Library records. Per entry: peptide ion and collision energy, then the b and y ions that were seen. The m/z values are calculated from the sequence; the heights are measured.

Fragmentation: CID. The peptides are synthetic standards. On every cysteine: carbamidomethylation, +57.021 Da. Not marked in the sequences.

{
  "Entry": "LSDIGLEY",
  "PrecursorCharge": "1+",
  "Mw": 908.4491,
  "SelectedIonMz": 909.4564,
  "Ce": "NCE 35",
  "peak_mz": [311.124, 316.150, 424.208, 429.234, 481.229, 486.256, 594.313, 599.340, 709.340, 728.383, 796.372],
  "int": [2, 3, 1, 5, 7, 15, 9, 47, 6, 100, 1],
  "ion": ["y_2", "b_3", "y_3", "b_4", "y_4", "b_5", "y_5", "b_6", "y_6", "b_7", "y_7"]
}

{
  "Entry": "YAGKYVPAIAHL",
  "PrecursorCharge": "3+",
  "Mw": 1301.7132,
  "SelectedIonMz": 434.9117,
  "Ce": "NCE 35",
  "peak_mz": [227.145, 235.108, 262.663, 269.161, 311.190, 340.198, 341.682, 360.724, 390.208, 420.224, 425.727, 453.282, 482.269, 506.303, 524.319, 534.814, 570.332, 583.287, 586.317, 621.372, 682.356, 850.446],
  "int": [1, 11, 1, 2, 100, 6, 15, 3, 8, 29, 11, 15, 7, 1, 27, 43, 11, 2, 4, 35, 31, 2],
  "ion": ["y_4^2+", "b_2", "y_5^2+", "y_2", "y_6^2+", "y_3", "b_6^2+", "y_7^2+", "b_7^2+", "b_4", "b_8^2+", "y_4", "b_9^2+", "y_9^2+", "y_5", "y_10^2+", "y_11^2+", "b_5", "b_11^2+", "y_6", "b_6", "b_8"]
}

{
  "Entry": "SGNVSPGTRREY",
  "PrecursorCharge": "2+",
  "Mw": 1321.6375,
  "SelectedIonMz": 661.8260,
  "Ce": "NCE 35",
  "peak_mz": [259.104, 311.124, 358.172, 439.728, 445.204, 467.225, 483.244, 506.768, 532.778, 571.289, 589.799, 618.310, 623.326, 856.427, 878.448, 965.480],
  "int": [23, 7, 17, 23, 13, 17, 17, 40, 10, 100, 13, 7, 7, 10, 13, 7],
  "ion": ["b_3", "y_2", "b_4", "y_7^2+", "b_5", "y_3", "y_8^2+", "b_10^2+", "y_9^2+", "b_11^2+", "y_10^2+", "y_11^2+", "y_4", "b_9", "y_7", "y_8"]
}